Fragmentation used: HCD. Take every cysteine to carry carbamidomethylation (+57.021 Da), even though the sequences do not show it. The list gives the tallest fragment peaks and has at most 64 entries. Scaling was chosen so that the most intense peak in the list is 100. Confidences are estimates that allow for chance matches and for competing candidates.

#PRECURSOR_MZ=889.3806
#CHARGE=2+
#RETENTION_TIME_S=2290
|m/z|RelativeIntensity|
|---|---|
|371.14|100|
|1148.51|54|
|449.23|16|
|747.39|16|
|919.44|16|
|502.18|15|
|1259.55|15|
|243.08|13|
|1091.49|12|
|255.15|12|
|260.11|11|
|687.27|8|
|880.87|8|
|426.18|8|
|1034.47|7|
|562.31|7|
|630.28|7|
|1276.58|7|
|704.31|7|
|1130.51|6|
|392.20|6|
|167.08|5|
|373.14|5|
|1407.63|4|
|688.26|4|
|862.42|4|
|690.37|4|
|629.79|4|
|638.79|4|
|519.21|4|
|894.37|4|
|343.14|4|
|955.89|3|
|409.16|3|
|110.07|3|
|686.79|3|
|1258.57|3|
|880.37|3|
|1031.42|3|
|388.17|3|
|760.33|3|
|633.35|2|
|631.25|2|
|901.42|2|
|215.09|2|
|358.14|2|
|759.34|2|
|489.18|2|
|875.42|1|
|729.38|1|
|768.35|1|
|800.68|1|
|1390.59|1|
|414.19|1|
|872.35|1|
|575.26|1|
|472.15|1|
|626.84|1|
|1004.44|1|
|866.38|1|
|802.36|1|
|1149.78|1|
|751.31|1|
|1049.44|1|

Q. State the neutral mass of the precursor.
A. 1776.747 Da, i.e. (m/z − 1.00728) × 2.

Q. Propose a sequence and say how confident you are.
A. [Gln->pyro-Glu]-QMQMQGGDGDGGALGHHV, 99%

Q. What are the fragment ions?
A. 371.14 -> b3 | 1148.51 -> y13 | 449.23 -> y4 | 747.39 -> y8 | 919.44 -> y10 | 502.18 -> b4 | 1259.55 -> y14-NH3 | 243.08 -> b2 | 1091.49 -> y12 | 255.15 -> y2 | 260.11 -> int MQ | 687.27 -> b6 | 880.87 -> precursor-NH3++ | 1034.47 -> y11 | 562.31 -> y5 | 630.28 -> y14-NH3++ | 1276.58 -> y14 | 704.31 -> y15++ | 1130.51 -> y13-H2O | 392.20 -> y3 | 862.42 -> y9 | 690.37 -> y7 | 629.79 -> y14-H2O++ | 638.79 -> y14++ | 519.21 -> int MQMQ | 343.14 -> a3 | 110.07 -> imm(H) | 1258.57 -> y14-H2O | 880.37 -> precursor-H2O++ | 388.17 -> int QMQ | 633.35 -> y6 | 901.42 -> y10-H2O | 215.09 -> a2 | 358.14 -> int QGGD | 759.34 -> y16-H2O++ | 768.35 -> y16++ | 1390.59 -> y15-NH3